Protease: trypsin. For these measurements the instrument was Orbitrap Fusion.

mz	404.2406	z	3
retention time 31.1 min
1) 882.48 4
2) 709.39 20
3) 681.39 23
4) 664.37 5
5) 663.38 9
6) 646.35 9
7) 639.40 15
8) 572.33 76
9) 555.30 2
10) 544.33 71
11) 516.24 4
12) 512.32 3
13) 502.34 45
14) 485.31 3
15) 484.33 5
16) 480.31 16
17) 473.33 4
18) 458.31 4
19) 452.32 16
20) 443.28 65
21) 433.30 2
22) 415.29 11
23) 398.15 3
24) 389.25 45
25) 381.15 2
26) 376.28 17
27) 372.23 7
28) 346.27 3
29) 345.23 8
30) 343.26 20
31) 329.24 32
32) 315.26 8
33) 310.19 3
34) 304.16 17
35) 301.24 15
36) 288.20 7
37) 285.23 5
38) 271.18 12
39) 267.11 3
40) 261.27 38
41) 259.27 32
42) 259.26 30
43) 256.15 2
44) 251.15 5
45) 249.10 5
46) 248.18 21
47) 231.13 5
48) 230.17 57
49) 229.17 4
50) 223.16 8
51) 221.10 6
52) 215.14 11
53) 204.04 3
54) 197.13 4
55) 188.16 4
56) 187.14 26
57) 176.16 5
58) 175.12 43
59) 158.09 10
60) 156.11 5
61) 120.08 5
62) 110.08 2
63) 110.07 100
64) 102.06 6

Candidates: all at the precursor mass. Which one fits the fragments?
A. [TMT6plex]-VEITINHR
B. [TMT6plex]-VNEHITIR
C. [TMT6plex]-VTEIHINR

Option B: [TMT6plex]-VNEHITIR. b and y ion matches: 3 for A, 10 for B and 3 for C.

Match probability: 99%
Peak assignments: 102.06 (E immonium); 110.07 (H immonium); 158.09 (y1-NH3); 175.12 (y1); 187.14 (internal IT-CO); 197.13 (internal IT-H2O); 215.14 (internal IT); 223.16 (internal HI-CO); 230.17 (tag ion); 249.10 (internal EH-H2O); 251.15 (internal HI); 267.11 (internal EH); 271.18 (y2-NH3); 288.20 (y2); 301.24 (a1); 329.24 (b1); 372.23 (y3-NH3); 381.15 (internal NEH); 389.25 (y3); 415.29 (a2); 443.28 (b2); 484.33 (y4-H2O); 485.31 (y4-NH3); 502.34 (y4); 544.33 (a3); 555.30 (b3-NH3); 572.33 (b3); 639.40 (y5); 681.39 (a4); 709.39 (b4); 882.48 (y7)